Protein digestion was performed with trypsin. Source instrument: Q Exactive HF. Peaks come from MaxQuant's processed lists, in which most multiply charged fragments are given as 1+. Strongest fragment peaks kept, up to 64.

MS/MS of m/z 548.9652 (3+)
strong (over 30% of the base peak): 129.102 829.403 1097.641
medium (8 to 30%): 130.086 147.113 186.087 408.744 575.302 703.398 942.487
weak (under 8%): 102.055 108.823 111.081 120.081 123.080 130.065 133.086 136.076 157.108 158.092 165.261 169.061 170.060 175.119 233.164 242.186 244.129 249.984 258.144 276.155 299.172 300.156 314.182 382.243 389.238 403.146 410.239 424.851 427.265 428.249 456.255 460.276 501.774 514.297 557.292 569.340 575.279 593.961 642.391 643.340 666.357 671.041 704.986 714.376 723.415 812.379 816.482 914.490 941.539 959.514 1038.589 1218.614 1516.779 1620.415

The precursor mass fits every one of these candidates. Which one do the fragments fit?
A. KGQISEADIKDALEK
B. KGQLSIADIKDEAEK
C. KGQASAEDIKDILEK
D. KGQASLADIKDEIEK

A
Counting the matched b and y ions gives 19 for A, 8 for B, 6 for C and 6 for D.

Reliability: confident, 99%
Peak assignments: 147.11 [y1]; 276.16 [y2]; 389.24 [y3]; 460.28 [y4]; 575.30 [y5]; 703.40 [y6]; 816.48 [y7]; 408.74 [y7++]; 501.77 [y9++]; 1218.61 [y11]; 666.36 [y12++]; 1516.78 [y14]; 314.18 [b3]; 427.27 [b4]; 514.30 [b5]; 643.34 [b6]; 714.38 [b7]; 829.40 [b8]; 942.49 [b9]; 129.10 [y1-H2O]; 130.09 [y1-NH3]; 258.14 [y2-H2O]; 557.29 [y5-H2O]; 410.24 [b4-NH3]; 812.38 [b8-NH3]; 914.49 [a9]; 158.09 [internal GQ-CO]; 186.09 [internal GQ]; 242.19 [internal IK]; 244.13 [internal KD]; 299.17 [internal GQI]; 300.16 [internal ADI]; 403.15 [internal SEAD]; 428.25 [internal ADIK]; 102.06 [Imm-E]